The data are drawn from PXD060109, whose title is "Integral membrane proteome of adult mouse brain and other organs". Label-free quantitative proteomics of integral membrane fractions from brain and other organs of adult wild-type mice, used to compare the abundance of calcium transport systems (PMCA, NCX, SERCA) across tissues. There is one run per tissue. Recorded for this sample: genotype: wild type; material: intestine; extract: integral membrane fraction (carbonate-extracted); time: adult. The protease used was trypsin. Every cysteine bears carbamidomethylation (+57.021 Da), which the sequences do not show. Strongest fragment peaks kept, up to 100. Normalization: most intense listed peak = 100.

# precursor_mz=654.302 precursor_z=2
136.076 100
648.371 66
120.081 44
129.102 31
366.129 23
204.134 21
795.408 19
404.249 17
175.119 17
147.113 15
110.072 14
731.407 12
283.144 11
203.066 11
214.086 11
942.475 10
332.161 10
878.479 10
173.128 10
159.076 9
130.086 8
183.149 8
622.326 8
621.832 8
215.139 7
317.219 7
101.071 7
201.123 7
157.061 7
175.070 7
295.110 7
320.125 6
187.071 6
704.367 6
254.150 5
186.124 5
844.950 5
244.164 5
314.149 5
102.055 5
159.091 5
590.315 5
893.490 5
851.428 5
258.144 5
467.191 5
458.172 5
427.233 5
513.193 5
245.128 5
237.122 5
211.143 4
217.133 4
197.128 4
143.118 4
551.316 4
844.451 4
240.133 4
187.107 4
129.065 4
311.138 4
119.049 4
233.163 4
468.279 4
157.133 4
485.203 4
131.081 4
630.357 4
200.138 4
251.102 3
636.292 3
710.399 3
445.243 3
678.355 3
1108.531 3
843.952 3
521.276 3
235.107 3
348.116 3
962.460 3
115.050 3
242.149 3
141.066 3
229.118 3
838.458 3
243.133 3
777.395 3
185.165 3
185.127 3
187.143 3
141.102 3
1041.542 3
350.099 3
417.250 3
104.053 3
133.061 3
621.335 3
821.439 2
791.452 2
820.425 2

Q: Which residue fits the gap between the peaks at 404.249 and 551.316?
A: Measured gap 147.067 versus residue mass 147.068: a match to phenylalanine (F).

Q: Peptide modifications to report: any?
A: Yes. Modification list: oxidation on M5.

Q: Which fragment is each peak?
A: 147.113 is y1 +K, 204.134 is y2 +G, 317.219 is y3 +I, 404.249 is y4 +S, 551.316 is y5 +F, 648.371 is y6 +P, 795.408 is y7 +M[Oxidation], 942.475 is y8 +F, 203.066 is b2 +SD, 366.129 is b3 +Y, 513.193 is b4 +F, 129.102 is y1-H2O, 130.086 is y1-NH3, 186.124 is y2-H2O, 187.107 is y2-NH3, 630.357 is y6-H2O, 731.407 is y7-CH4SO, 777.395 is y7-H2O, 878.479 is y8-CH4SO, 1041.542 is y9-CH4SO, 348.116 is b3-H2O, 175.070 is a2, 485.203 is a4, 173.128 is SI-CO internal, 201.123 is SI internal, 217.133 is PF-CO internal, 235.107 is FS internal, 240.133 is SIG-H2O internal, 245.128 is PF internal, 258.144 is SIG internal, 283.144 is YF-CO internal, 295.110 is FM[Oxidation] internal, 311.138 is YF internal, 314.149 is PFS-H2O internal, 332.161 is PFS internal, 445.243 is PFSI internal, 458.172 is YFM[Oxidation] internal, 104.053 is immonium M, 120.081 is immonium F, 136.076 is immonium Y

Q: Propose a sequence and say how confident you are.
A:
#1 SDYFM[Oxidation]PFSIGK (99%)